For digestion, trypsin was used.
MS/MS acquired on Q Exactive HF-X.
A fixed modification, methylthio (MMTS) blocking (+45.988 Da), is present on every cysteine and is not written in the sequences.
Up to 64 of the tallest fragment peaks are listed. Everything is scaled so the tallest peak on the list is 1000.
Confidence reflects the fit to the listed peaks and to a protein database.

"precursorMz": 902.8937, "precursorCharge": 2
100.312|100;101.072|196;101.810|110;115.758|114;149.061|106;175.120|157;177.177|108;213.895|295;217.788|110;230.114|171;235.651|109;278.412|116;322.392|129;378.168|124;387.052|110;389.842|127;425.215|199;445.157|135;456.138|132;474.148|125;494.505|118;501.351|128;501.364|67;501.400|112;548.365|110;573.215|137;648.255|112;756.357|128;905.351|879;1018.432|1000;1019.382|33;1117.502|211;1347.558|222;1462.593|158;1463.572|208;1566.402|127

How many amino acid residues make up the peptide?
15 residues in total.

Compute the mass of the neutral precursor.
Taking the proton mass 1.00728 off the m/z and then multiplying by 2 gives 1803.773 Da.

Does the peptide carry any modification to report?
None to report.

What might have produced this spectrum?
1. ITQDDDVICTTEYSR | 0.99

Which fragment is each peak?
175.120 y1+, 425.215 y3+, 756.357 y6+, 905.351 y7+, 1018.432 y8+, 1117.502 y9+, 1347.558 y11+, 1462.593 y12+, 230.114 internal-TQ, 445.157 internal-DDDV, 474.148 internal-QDDD, 101.072 imm. Q